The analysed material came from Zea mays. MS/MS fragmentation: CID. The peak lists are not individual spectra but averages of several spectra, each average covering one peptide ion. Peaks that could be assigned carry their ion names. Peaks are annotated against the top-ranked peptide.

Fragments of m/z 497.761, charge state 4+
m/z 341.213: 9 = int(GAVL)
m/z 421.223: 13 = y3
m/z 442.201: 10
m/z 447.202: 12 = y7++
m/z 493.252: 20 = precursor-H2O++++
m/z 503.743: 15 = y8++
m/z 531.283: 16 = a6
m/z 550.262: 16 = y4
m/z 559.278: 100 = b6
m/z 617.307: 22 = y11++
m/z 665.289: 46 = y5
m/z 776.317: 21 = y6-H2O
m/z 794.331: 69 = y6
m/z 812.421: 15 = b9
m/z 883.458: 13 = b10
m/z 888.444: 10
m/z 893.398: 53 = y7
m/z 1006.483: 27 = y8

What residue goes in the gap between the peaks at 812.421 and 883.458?
The separation is 71.037, consistent with alanine (A) at residue mass 71.037.

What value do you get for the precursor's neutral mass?
1987.015 Da, calculated as (m/z − 1.00728) × 4.

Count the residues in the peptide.
Residues: 19.

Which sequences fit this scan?
VPASFGPVGAVLVEN(deam)EHHK 99%

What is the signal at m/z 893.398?
mz=893.398; ion=y7; description=the last 7 residues (VENEHHK), charge 1+

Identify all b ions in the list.
b6, b9 and b10.

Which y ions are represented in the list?
y3, y4, y5, y6, y7, y8 and y11.